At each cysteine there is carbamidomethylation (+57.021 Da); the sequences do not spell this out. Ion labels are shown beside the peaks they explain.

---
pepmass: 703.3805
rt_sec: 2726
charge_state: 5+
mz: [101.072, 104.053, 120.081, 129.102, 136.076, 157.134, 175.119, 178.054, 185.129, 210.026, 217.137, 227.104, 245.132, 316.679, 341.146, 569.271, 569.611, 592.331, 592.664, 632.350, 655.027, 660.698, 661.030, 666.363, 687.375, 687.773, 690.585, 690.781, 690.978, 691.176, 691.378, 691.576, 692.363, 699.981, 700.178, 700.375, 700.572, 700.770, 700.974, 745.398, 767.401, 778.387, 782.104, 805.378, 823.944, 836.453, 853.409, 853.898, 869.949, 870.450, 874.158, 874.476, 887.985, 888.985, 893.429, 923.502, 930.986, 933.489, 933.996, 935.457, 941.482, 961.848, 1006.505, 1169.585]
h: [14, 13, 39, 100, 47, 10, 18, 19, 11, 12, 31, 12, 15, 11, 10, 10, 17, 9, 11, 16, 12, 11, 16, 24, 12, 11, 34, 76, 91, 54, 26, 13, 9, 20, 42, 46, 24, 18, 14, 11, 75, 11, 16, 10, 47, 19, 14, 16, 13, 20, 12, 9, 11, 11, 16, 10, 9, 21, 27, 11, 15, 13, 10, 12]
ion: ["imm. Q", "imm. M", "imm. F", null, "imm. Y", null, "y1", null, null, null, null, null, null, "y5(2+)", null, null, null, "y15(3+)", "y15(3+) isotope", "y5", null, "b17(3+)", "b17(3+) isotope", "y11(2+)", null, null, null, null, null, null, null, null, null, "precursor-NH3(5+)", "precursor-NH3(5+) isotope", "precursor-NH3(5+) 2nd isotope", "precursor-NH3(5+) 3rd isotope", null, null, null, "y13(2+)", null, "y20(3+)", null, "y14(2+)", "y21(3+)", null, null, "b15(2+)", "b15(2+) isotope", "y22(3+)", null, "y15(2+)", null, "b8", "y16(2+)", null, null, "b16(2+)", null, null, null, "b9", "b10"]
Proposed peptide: GM[Oxidation]FRTVGQLYKEQLAKLMATLRNTNPNFVR
Estimated confidence: 0.90
Modifications: oxidation on M2 | Chemical formula: C155H254N46O43S2 | Precursor mass error: +3.3 ppm | Matched intensity: 46% | Bond coverage: 10 of 29 | From protein: Myosin-9 (MYH9, P35579) | Position in protein: 641-670 | Precursor neutral mass: 3511.866 Da

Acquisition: Species: Homo sapiens. Sample details: strain: HUVEC; material: endothelial cell lysate immunoprecipitate; treatment: untreated; time: 0 min; method: nanoLC-MS/MS Q Exactive, label-free DDA. The proteins underwent trypsin digestion. Fragmentation mode: HCD.